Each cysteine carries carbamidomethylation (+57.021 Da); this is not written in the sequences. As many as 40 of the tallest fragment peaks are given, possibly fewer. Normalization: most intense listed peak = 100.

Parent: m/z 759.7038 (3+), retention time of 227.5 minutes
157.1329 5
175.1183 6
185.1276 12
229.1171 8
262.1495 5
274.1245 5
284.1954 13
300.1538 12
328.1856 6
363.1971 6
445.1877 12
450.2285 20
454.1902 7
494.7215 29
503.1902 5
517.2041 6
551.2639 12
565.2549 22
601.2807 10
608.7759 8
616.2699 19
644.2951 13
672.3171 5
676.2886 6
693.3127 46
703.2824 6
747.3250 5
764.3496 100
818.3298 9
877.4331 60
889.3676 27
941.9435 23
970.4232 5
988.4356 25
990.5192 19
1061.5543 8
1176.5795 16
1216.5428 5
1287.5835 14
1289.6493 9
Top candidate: ICDQVSDAVLDALLAQDSTSR [very high]
Precursor mass error: -2.6 ppm | Intensity explained: 78% | Bond coverage: 16 of 20 | Measured neutral mass: 2276.090 Da | Stretches of unproven order: I1-Q4, S6-D7
Peaks accounted for: 157.1329 is AL-CO internal | 175.1183 is y1 | 185.1276 is AL internal | 229.1171 is LD internal | 262.1495 is y2 | 284.1954 is AVL internal | 300.1538 is LDA internal | 328.1856 is VLD internal | 363.1971 is y3 | 450.2285 is y4 | 503.1902 is CDQV internal | 517.2041 is b4 | 565.2549 is y5 | 616.2699 is b5 | 676.2886 is y6-NH3 | 693.3127 is y6 | 747.3250 is y7-NH3 | 764.3496 is y7 | 818.3298 is b7 | 877.4331 is y8 | 889.3676 is b8 | 970.4232 is b9-H2O | 988.4356 is b9 | 990.5192 is y9 | 1061.5543 is y10 | 1176.5795 is y11 | 1216.5428 is b11 | 1287.5835 is b12

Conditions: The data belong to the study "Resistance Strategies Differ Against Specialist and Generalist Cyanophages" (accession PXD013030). Conditions of this sample: organism: Synechococcus; treatment: cyanophage infection. The proteins underwent trypsin digestion. The instrument in this experiment was Q Exactive; ions were fragmented by HCD.